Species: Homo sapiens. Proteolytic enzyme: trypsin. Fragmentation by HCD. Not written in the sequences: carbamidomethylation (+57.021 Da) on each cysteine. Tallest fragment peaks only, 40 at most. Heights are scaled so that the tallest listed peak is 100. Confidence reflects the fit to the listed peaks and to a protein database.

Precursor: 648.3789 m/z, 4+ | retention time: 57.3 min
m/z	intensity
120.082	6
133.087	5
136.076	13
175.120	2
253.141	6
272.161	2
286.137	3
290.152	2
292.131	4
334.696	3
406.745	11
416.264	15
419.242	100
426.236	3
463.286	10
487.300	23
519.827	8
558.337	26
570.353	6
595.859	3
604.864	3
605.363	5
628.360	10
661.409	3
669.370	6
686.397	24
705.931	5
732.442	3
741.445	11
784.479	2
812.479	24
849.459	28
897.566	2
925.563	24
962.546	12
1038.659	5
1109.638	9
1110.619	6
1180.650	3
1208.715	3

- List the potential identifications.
  RTLWALALLTSLAAFLYQAAGLAR [confident]

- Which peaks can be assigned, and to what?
  175.120,y1
416.264,y4
487.300,y5
558.337,y6
686.397,y7
849.459,y8
962.546,y9
1180.650,y11
628.360,b5
741.445,b6
812.479,b7
406.745,b7++
925.563,b8
463.286,b8++
1038.659,b9
519.827,b9++
570.353,b10++
705.931,b13++
669.370,y7-NH3
604.864,b11-H2O++
605.363,b11-NH3++
661.409,b12-H2O++
732.442,b14-H2O++
897.566,a8
272.161,internal-SLA
290.152,internal-AAF
292.131,internal-YQ
120.082,Imm-F
136.076,Imm-Y

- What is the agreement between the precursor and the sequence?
  Taking 648.3772 as the calculated m/z, the error equals +2.7 ppm.

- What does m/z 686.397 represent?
  You are looking at y7 at m/z 686.397, which corresponds to the last 7 residues (QAAGLAR), charge 1+.

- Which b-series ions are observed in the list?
  b5, b6, b7, b8, b9, b10 and b13.